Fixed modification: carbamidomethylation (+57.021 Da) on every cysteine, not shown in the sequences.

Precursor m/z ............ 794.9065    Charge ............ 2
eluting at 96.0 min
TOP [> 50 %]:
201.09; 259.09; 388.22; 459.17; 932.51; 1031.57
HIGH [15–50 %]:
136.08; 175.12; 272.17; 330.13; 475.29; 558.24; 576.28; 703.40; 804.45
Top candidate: AEEEVVQTIDQTVK
ID confidence: high, 99%
Not ruled out: none close
Modifications: none
Chemical formula: C67H113N17O27
Mass error: -0.5 ppm
Explained intensity: 71%
Peaks accounted for: 475.29 (y4+), 703.40 (y6+), 804.45 (y7+), 932.51 (y8+), 1031.57 (y9+), 201.09 (b2+), 330.13 (b3+), 459.17 (b4+), 558.24 (b5+), 259.09 (EE internal)

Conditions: Organism: Caenorhabditis elegans. Conditions of this sample: material: whole animals, neuronal proteins labelled by TurboID; genotype: pan-neuronal pkc-1(A160E) gain of function; pan-neuronal TurboID; time: young adult; extract: streptavidin-enriched proteins, total peptides. Protease used: trypsin. The peptide ions were fragmented by HCD; the mass spectrometer was Q Exactive HF.